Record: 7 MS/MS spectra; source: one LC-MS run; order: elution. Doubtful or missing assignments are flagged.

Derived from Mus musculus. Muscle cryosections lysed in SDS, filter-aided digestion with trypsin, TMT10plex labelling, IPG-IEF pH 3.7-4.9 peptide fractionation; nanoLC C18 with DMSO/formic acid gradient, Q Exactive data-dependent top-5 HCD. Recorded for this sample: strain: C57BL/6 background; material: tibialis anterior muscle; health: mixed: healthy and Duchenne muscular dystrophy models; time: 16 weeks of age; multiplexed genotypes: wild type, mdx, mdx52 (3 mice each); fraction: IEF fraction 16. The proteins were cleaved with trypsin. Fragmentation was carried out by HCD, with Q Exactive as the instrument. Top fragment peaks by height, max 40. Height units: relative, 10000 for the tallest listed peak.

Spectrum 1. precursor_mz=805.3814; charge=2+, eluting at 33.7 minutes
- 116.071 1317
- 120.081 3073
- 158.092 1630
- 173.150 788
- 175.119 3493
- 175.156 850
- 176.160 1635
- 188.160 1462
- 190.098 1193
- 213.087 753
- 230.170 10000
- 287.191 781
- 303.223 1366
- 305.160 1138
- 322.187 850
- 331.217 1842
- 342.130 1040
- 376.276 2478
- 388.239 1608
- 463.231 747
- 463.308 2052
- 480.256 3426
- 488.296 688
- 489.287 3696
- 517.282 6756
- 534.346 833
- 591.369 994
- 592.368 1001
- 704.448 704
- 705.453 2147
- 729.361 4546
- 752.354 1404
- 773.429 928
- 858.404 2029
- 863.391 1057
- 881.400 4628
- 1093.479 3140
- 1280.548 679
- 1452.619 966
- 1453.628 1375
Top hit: [TMT6plex]-TGEPDEE[Methyl]EGTFR (confidence 0.45); or [TMT6plex]-TGEPDEEE[Methyl]GTFR (confidence 0.45)
Measured neutral mass: 1608.748 Da
Fragment ions (top candidate):
- 116.071 1317 "unknown"
- 120.081 3073 "imm. F"
- 158.092 1630 "y1-NH3"
- 173.150 788 "unknown"
- 175.119 3493 "y1"
- 175.156 850 "unknown"
- 176.160 1635 "unknown"
- 188.160 1462 "unknown"
- 190.098 1193 "unknown"
- 213.087 753 "int(PD)"
- 230.170 10000 "whole tag"
- 287.191 781 "unknown"
- 303.223 1366 "a1"
- 305.160 1138 "y2-NH3"
- 322.187 850 "y2"
- 331.217 1842 "b1"
- 342.130 1040 "int(EPD)"
- 376.276 2478 "unknown"
- 388.239 1608 "b2"
- 463.231 747 "y4-NH3"
- 463.308 2052 "unknown"
- 480.256 3426 "y4"
- 488.296 688 "unknown"
- 489.287 3696 "a3"
- 517.282 6756 "b3"
- 534.346 833 "unknown"
- 591.369 994 "unknown"
- 592.368 1001 "unknown"
- 704.448 704 "unknown"
- 705.453 2147 "unknown"
- 729.361 4546 "b5"
- 752.354 1404 "y6"
- 773.429 928 "unknown"
- 858.404 2029 "b6"
- 863.391 1057 "y7-H2O"
- 881.400 4628 "y7"
- 1093.479 3140 "y9"
- 1280.548 679 "unknown"
- 1452.619 966 "unknown"
- 1453.628 1375 "unknown"

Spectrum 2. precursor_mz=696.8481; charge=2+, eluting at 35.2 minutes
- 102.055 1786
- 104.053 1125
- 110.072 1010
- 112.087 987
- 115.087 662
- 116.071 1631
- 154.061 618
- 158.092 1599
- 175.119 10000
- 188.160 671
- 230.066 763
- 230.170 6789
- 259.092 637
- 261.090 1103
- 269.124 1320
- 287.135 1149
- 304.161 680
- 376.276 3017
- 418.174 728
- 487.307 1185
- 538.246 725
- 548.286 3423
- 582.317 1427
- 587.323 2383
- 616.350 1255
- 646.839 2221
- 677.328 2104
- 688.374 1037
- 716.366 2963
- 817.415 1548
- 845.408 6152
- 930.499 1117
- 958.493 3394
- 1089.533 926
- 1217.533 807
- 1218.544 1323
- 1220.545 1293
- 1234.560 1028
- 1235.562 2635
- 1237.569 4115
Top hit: [TMT6plex]-EK[Succinyl]EELMER (confidence 0.90)
Bond coverage: 6 of 7
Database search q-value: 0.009
Measured neutral mass: 1391.682 Da
Fragment ions:
- 102.055 1786 "imm. E"
- 104.053 1125 "imm. M"
- 110.072 1010 "unknown"
- 112.087 987 "imm. R-NH3"
- 115.087 662 "unknown"
- 116.071 1631 "unknown"
- 154.061 618 "unknown"
- 158.092 1599 "y1-NH3"
- 175.119 10000 "y1"
- 188.160 671 "unknown"
- 230.066 763 "unknown"
- 230.170 6789 "whole tag"
- 259.092 637 "int(EE)"
- 261.090 1103 "int(ME)"
- 269.124 1320 "unknown"
- 287.135 1149 "y2-NH3"
- 304.161 680 "y2"
- 376.276 3017 "unknown"
- 418.174 728 "y3-NH3"
- 487.307 1185 "unknown"
- 538.246 725 "unknown"
- 548.286 3423 "y4"
- 582.317 1427 "unknown"
- 587.323 2383 "b2"
- 616.350 1255 "unknown"
- 646.839 2221 "unknown"
- 677.328 2104 "y5"
- 688.374 1037 "a3"
- 716.366 2963 "b3"
- 817.415 1548 "a4"
- 845.408 6152 "b4"
- 930.499 1117 "a5"
- 958.493 3394 "b5"
- 1089.533 926 "b6"
- 1217.533 807 "unknown"
- 1218.544 1323 "unknown"
- 1220.545 1293 "unknown"
- 1234.560 1028 "unknown"
- 1235.562 2635 "unknown"
- 1237.569 4115 "unknown"

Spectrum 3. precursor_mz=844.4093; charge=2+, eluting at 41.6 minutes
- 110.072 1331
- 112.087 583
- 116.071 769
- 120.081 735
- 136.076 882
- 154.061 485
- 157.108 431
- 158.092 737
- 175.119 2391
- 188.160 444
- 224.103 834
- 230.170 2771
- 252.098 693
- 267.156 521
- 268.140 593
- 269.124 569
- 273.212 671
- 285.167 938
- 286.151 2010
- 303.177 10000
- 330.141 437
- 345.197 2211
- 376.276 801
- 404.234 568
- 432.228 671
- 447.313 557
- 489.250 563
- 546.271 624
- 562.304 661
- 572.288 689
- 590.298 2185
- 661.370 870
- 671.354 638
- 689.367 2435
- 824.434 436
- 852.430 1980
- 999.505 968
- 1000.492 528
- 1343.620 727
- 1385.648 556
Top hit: unassigned
Measured neutral mass: 1686.804 Da

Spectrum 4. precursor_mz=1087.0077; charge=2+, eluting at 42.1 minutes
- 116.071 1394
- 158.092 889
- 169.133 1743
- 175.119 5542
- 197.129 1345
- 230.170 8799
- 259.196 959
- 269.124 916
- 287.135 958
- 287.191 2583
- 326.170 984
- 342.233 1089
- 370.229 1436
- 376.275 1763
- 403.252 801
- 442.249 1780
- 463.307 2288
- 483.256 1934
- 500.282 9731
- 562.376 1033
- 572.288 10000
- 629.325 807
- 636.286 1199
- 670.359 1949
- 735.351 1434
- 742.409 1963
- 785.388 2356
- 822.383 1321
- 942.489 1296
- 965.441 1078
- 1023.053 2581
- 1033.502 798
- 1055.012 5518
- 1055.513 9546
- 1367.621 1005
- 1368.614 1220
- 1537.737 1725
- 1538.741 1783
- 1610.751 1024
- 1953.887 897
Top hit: [TMT6plex]-GM[Oxidation]SDYSE[Methyl]TTAEIEPVER (confidence 0.35); or another sequence or form (confidence 0.65)
Measured neutral mass: 2172.001 Da
Fragment ions:
- 116.071 1394 "unknown"
- 158.092 889 "y1-NH3"
- 169.133 1743 "unknown"
- 175.119 5542 "y1"
- 197.129 1345 "unknown"
- 230.170 8799 "whole tag"
- 259.196 959 "a1"
- 269.124 916 "unknown"
- 287.135 958 "y2-NH3"
- 287.191 2583 "b1"
- 326.170 984 "int(EPV)"
- 342.233 1089 "unknown"
- 370.229 1436 "b2-CH4SO"
- 376.275 1763 "unknown"
- 403.252 801 "unknown"
- 442.249 1780 "unknown"
- 463.307 2288 "unknown"
- 483.256 1934 "y4-NH3"
- 500.282 9731 "y4"
- 562.376 1033 "unknown"
- 572.288 10000 "b4-CH4SO"
- 629.325 807 "y5"
- 636.286 1199 "b4"
- 670.359 1949 "unknown"
- 735.351 1434 "b5-CH4SO"
- 742.409 1963 "y6"
- 785.388 2356 "unknown"
- 822.383 1321 "b6-CH4SO"
- 942.489 1296 "y8"
- 965.441 1078 "b7-CH4SO"
- 1023.053 2581 "unknown"
- 1033.502 798 "unknown"
- 1055.012 5518 "precursor-CH4SO++"
- 1055.513 9546 "precursor-CH4SO++ iso1"
- 1367.621 1005 "b11-CH4SO"
- 1368.614 1220 "b11-CH4SO iso1"
- 1537.737 1725 "y13"
- 1538.741 1783 "y13 iso1"
- 1610.751 1024 "unknown"
- 1953.887 897 "unknown"

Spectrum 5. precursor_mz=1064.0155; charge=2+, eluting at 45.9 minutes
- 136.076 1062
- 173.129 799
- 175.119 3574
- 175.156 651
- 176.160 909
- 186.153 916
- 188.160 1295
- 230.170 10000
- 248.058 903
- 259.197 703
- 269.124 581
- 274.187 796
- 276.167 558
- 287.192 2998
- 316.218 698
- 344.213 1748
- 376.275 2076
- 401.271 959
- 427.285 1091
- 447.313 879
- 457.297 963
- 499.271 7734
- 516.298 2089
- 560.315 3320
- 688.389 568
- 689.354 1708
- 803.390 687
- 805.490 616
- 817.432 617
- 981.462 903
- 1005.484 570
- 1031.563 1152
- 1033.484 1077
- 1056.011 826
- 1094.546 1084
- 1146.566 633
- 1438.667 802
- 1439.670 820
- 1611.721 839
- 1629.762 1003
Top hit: [TMT6plex]-GPDW[Trp->Kynurenin]NTELYEEGGATVR (confidence 0.85); or another sequence or form (confidence 0.15)
Bond coverage: 9 of 16
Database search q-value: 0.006
Measured neutral mass: 2126.016 Da
Fragment ions:
- 136.076 1062 "imm. Y"
- 173.129 799 "unknown"
- 175.119 3574 "y1"
- 175.156 651 "unknown"
- 176.160 909 "unknown"
- 186.153 916 "unknown"
- 188.160 1295 "unknown"
- 230.170 10000 "whole tag"
- 248.058 903 "unknown"
- 259.197 703 "a1"
- 269.124 581 "unknown"
- 274.187 796 "y2"
- 276.167 558 "unknown"
- 287.192 2998 "b1"
- 316.218 698 "unknown"
- 344.213 1748 "unknown"
- 376.275 2076 "unknown"
- 401.271 959 "unknown"
- 427.285 1091 "unknown"
- 447.313 879 "unknown"
- 457.297 963 "unknown"
- 499.271 7734 "b3"
- 516.298 2089 "unknown"
- 560.315 3320 "y6"
- 688.389 568 "unknown"
- 689.354 1708 "unknown"
- 803.390 687 "b5"
- 805.490 616 "unknown"
- 817.432 617 "unknown"
- 981.462 903 "y9"
- 1005.484 570 "a7"
- 1031.563 1152 "unknown"
- 1033.484 1077 "b7"
- 1056.011 826 "unknown"
- 1094.546 1084 "y10"
- 1146.566 633 "b8"
- 1438.667 802 "b10"
- 1439.670 820 "b10 iso1"
- 1611.721 839 "y14-NH3"
- 1629.762 1003 "unknown"

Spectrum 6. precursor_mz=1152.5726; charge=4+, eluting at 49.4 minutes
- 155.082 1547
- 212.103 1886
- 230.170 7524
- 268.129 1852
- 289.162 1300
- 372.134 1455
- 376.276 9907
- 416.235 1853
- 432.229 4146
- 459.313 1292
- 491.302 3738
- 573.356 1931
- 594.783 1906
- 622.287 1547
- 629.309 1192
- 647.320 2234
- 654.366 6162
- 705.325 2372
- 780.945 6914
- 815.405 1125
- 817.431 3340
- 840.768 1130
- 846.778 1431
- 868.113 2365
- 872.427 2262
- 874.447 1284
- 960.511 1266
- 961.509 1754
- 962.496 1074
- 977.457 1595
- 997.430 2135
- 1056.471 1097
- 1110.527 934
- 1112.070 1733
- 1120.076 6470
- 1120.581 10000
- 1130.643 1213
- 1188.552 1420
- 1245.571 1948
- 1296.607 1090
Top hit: [TMT6plex]-ADK[TMT6plex]GEEK[TMT6plex]DPAVM[Oxidation]AQSEETAAEEDLLGPNC[Carbamidomethyl]YYDK[TMT6plex] picked at isotope +1 (confidence 0.80); or [TMT6plex]-ADK[TMT6plex]GEEK[TMT6plex]DP[Oxidation]AVMAQSEETAAEEDLLGPNC[Carbamidomethyl]YYDK[TMT6plex] picked at isotope +1 (confidence 0.10)
Measured neutral mass: 4606.261 Da (M+1 peak)
Fragment ions (top candidate):
- 155.082 1547 "unknown"
- 212.103 1886 "unknown"
- 230.170 7524 "whole tag"
- 268.129 1852 "unknown"
- 289.162 1300 "unknown"
- 372.134 1455 "int(PNC[Carbamidomethyl])"
- 376.276 9907 "y1"
- 416.235 1853 "b2"
- 432.229 4146 "unknown"
- 459.313 1292 "unknown"
- 491.302 3738 "y2"
- 573.356 1931 "unknown"
- 594.783 1906 "y7++"
- 622.287 1547 "unknown"
- 629.309 1192 "unknown"
- 647.320 2234 "unknown"
- 654.366 6162 "y3"
- 705.325 2372 "unknown"
- 780.945 6914 "b8++"
- 815.405 1125 "unknown"
- 817.431 3340 "y4"
- 840.768 1130 "unknown"
- 846.778 1431 "unknown"
- 868.113 2365 "unknown"
- 872.427 2262 "unknown"
- 874.447 1284 "unknown"
- 960.511 1266 "unknown"
- 961.509 1754 "unknown"
- 962.496 1074 "unknown"
- 977.457 1595 "y5"
- 997.430 2135 "unknown"
- 1056.471 1097 "unknown"
- 1110.527 934 "unknown"
- 1112.070 1733 "unknown"
- 1120.076 6470 "unknown"
- 1120.581 10000 "unknown"
- 1130.643 1213 "unknown"
- 1188.552 1420 "y7"
- 1245.571 1948 "y8"
- 1296.607 1090 "unknown"

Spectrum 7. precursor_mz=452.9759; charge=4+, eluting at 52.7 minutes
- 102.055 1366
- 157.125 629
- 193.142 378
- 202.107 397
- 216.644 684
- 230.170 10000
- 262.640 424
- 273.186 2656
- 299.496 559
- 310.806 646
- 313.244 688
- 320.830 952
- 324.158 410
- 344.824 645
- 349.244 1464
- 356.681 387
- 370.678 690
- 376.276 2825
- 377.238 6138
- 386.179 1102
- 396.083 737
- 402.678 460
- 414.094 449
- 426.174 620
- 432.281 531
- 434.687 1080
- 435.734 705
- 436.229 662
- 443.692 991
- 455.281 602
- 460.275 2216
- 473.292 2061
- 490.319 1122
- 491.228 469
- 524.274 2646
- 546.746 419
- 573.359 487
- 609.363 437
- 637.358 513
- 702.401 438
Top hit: [TMT6plex]-FM[Oxidation]IELDGTENK[TMT6plex] plus a calcium ion in place of two protons (+37.947 Da), site not determined (confidence 0.90)
Measured neutral mass: 1807.874 Da
Fragment ions:
- 102.055 1366 "imm. E"
- 157.125 629 "unknown"
- 193.142 378 "unknown"
- 202.107 397 "unknown"
- 216.644 684 "unknown"
- 230.170 10000 "whole tag"
- 262.640 424 "unknown"
- 273.186 2656 "unknown"
- 299.496 559 "unknown"
- 310.806 646 "unknown"
- 313.244 688 "unknown"
- 320.830 952 "unknown"
- 324.158 410 "unknown"
- 344.824 645 "unknown"
- 349.244 1464 "a1"
- 356.681 387 "unknown"
- 370.678 690 "y4-H2O++"
- 376.276 2825 "y1"
- 377.238 6138 "b1"
- 386.179 1102 "unknown"
- 396.083 737 "unknown"
- 402.678 460 "unknown"
- 414.094 449 "unknown"
- 426.174 620 "unknown"
- 432.281 531 "unknown"
- 434.687 1080 "unknown"
- 435.734 705 "unknown"
- 436.229 662 "unknown"
- 443.692 991 "unknown"
- 455.281 602 "unknown"
- 460.275 2216 "b2-CH4SO"
- 473.292 2061 "y2-NH3"
- 490.319 1122 "y2"
- 491.228 469 "unknown"
- 524.274 2646 "b2"
- 546.746 419 "unknown"
- 573.359 487 "b3-CH4SO"
- 609.363 437 "a3"
- 637.358 513 "b3"
- 702.401 438 "b4-CH4SO"